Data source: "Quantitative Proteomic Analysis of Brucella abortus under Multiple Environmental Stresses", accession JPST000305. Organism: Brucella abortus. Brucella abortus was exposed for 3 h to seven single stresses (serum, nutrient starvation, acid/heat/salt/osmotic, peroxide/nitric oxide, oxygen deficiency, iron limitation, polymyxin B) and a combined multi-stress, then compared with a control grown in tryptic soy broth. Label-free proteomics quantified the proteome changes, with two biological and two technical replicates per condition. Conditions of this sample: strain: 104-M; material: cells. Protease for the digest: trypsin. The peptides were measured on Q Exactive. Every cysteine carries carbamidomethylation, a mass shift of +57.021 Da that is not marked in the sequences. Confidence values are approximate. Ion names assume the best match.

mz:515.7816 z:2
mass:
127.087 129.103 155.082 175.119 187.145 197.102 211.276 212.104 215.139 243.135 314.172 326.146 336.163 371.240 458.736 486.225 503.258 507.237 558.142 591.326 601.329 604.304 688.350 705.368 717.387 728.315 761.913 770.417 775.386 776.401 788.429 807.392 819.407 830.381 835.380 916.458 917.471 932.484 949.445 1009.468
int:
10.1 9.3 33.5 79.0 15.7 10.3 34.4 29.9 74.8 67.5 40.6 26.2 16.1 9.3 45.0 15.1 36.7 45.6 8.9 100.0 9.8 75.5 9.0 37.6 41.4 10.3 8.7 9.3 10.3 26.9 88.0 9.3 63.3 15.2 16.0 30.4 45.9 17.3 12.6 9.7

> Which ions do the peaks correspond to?
y1 at 175.119 | a2 at 215.139 | b2 at 243.135 | b3 at 314.172 | y5 at 503.258 | y6 at 604.304 | y7 at 717.387 | y8-H2O at 770.417 | y8 at 788.429 | y9 at 917.471

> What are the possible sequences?
LEALTGEAAR
Confidence: 99%

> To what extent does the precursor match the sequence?
Computed m/z 515.7800, giving +3.1 ppm error.